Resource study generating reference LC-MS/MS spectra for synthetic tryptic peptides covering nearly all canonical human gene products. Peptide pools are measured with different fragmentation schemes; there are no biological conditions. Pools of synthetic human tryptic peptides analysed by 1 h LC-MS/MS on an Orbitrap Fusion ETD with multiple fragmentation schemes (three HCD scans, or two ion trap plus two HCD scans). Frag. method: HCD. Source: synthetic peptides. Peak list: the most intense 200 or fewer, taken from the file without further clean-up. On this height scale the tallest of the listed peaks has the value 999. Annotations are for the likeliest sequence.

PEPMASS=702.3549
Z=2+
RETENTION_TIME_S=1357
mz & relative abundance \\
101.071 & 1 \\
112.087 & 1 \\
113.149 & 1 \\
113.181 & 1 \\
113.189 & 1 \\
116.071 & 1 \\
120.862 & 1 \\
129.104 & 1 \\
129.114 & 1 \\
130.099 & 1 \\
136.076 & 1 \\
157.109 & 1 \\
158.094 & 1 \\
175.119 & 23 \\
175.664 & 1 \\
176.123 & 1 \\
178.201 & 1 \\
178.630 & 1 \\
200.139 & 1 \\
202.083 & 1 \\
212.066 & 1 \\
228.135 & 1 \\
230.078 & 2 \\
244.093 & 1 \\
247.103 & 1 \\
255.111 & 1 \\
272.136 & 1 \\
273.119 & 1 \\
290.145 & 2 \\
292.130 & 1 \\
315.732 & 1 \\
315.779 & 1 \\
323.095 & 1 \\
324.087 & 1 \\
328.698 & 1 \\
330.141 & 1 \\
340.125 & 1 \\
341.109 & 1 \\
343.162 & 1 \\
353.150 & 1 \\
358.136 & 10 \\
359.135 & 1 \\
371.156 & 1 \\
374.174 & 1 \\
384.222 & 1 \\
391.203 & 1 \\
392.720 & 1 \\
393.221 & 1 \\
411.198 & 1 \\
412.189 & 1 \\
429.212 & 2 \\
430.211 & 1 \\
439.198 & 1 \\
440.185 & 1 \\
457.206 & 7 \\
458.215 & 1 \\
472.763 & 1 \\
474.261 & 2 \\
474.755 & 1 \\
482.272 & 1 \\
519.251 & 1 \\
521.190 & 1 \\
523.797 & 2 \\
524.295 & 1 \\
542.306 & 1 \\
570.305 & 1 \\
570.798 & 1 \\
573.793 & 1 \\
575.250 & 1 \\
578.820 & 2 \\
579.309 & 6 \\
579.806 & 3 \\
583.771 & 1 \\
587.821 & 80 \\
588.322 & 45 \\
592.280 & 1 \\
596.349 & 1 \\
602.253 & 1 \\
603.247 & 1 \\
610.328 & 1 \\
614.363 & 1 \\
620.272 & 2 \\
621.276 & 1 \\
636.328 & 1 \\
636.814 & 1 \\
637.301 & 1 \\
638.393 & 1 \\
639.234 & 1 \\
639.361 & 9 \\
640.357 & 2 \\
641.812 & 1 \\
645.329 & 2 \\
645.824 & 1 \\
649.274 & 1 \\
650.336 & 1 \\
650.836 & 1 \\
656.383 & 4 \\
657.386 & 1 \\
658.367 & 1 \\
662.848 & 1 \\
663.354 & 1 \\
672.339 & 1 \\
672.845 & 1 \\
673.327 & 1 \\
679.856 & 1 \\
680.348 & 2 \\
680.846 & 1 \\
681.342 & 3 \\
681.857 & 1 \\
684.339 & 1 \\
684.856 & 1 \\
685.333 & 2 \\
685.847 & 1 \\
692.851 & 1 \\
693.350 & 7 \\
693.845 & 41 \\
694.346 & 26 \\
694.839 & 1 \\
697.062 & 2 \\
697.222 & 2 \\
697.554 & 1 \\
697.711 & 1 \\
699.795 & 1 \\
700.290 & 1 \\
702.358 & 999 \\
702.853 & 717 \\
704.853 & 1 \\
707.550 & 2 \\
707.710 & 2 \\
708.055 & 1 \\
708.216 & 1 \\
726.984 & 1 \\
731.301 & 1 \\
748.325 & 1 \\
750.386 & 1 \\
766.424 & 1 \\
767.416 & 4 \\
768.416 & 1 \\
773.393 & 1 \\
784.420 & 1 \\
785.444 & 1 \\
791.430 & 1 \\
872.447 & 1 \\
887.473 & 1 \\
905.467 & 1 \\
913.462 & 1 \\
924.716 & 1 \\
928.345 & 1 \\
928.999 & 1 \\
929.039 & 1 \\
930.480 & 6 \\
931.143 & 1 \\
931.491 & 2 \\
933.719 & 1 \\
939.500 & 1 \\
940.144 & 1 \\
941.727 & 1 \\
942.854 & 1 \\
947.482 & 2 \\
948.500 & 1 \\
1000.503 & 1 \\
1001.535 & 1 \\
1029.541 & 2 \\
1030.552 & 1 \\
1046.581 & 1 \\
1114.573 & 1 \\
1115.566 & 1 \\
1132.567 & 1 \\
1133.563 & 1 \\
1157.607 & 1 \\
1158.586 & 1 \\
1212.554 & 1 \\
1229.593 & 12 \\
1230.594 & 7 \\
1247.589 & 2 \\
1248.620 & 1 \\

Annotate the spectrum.
mz,ion
175.12,y1 +R
290.15,y2 +D
656.38,y5 +PLR
328.70,y5(2+)
392.72,y6(2+) +Q
474.26,y7(2+) +Y
1046.58,y8 +V
523.80,y8(2+)
587.82,y9(2+) +Q
645.33,y10(2+) +D
230.08,b2 +ND
358.14,b3 +Q
457.21,b4 +V
620.27,b5 +Y
748.33,b6 +Q
1114.57,b9 +PLR
1229.59,b10 +D
157.11,y1-18
158.09,y1-17
272.14,y2-18
273.12,y2-17
429.21,y3-17
542.31,y4-17
639.36,y5-17
766.42,y6-18
767.42,y6-17
930.48,y7-17
1029.54,y8-17
1157.61,y9-17
578.82,y9-18(2+)
579.31,y9-17(2+)
636.33,y10-18(2+)
636.81,y10-17(2+)
212.07,b2-18
340.13,b3-18
341.11,b3-17
439.20,b4-18
440.19,b4-17
602.25,b5-18
603.25,b5-17
731.30,b6-17
1212.55,b10-17
202.08,a2
330.14,a3
693.35,p-18(2+)
693.85,p-17(2+)
702.36,p(2+)
200.14,internal QV-28
228.14,internal QV
244.09,internal DQ
292.13,internal YQ
343.16,internal DQV
482.27,internal PLRD
101.07,immonium Q
112.09,immonium R-17
129.11,immonium R
136.08,immonium Y
176.12,y1+i
393.22,y6(2+)+i
430.21,y3-17+i
524.30,y8(2+)+i
579.81,y9-17(2+)+i
588.32,y9(2+)+i
621.28,b5+i
657.39,y5+i
694.35,p-17(2+)+i
702.85,p(2+)+i
768.42,y6-17+i
931.49,y7-17+i
1030.55,y8-17+i
1230.59,b10+i

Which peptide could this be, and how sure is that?
1) NDQVYQPLRDR (confidence 99%)